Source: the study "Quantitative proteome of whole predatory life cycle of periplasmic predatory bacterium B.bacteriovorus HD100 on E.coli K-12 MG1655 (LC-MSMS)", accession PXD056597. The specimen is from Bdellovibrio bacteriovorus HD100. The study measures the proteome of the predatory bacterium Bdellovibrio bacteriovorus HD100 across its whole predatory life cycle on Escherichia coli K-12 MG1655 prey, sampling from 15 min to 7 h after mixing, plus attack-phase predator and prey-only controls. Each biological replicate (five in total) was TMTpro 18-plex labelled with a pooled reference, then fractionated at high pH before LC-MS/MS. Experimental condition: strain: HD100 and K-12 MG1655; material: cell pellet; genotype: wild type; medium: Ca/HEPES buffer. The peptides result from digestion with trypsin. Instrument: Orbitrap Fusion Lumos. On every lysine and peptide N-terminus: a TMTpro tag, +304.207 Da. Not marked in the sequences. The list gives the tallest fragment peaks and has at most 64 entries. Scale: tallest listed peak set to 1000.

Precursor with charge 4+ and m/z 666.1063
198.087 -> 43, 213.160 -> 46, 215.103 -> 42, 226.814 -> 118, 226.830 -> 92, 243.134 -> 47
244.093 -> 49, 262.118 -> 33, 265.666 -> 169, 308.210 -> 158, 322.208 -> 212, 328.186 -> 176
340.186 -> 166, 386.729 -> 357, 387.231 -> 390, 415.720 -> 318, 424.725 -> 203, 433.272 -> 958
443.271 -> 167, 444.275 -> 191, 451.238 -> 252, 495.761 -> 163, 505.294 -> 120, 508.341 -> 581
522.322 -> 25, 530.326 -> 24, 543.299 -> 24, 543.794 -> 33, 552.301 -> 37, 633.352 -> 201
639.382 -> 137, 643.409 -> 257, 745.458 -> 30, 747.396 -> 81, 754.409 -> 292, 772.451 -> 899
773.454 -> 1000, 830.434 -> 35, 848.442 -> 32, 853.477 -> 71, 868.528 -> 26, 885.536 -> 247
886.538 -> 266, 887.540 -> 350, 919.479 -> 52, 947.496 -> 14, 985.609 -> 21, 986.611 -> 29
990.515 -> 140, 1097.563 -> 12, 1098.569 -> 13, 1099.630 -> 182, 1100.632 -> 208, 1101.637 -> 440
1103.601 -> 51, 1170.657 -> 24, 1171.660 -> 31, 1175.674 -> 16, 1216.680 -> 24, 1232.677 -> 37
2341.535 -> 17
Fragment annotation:
  505.294 b(2)
  508.341 y(2)
  633.352 b(3)
  639.382 y(3)
  747.396 b(4)
  754.409 y(4)
  830.434 b(5)-18
  848.442 b(5)
  853.477 y(5)
  919.479 b(6)
  990.515 b(7)
  1103.601 b(8)
  1216.680 b(9)
Leading candidate: EAQNTAALLTTFNEVDMGK
Estimated confidence: 0.99
Modifications: only the fixed ones
Theoretical neutral mass: 2660.3977 Da
Error: -0.6 ppm
Cleavages seen: 12 of 18
Order not shown by the fragments: E1-A2, T10-E14, G18-K19